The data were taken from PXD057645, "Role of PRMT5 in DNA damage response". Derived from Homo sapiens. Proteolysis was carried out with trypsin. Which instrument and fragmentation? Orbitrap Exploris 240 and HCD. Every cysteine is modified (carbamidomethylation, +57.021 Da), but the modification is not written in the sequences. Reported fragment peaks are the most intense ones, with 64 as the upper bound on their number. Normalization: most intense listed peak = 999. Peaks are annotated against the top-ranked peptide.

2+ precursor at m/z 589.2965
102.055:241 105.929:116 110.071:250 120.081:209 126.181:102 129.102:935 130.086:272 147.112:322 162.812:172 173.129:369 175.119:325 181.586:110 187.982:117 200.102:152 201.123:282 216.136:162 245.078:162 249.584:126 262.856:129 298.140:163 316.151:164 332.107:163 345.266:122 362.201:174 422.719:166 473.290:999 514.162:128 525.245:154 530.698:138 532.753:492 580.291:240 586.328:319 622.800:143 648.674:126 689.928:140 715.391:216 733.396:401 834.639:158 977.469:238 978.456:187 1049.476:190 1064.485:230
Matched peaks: 102.06 is immonium E | 110.07 is immonium H | 120.08 is immonium F | 129.10 is y1-H2O | 130.09 is y1-NH3 | 147.11 is y1 | 173.13 is a2 | 201.12 is b2 | 245.08 is int. DE | 298.14 is b3-H2O | 316.15 is b3 | 332.11 is int. SDE | 422.72 is y7-H2O++ | 532.75 is y9++ | 580.29 is parent-H2O++ | 586.33 is y5 | 715.39 is y6-H2O | 733.40 is y6 | 977.47 is y8
Assignment: LSDEFSKSHK [0.99]
PTMs: none | Theoretical neutral mass: 1176.5775 Da | Precursor mass error: +0.8 ppm | Bonds covered: 6 of 9 | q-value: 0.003 | Source protein: ATP-dependent RNA helicase DDX50 (DDX50, Q9BQ39) | Protein positions: 81-90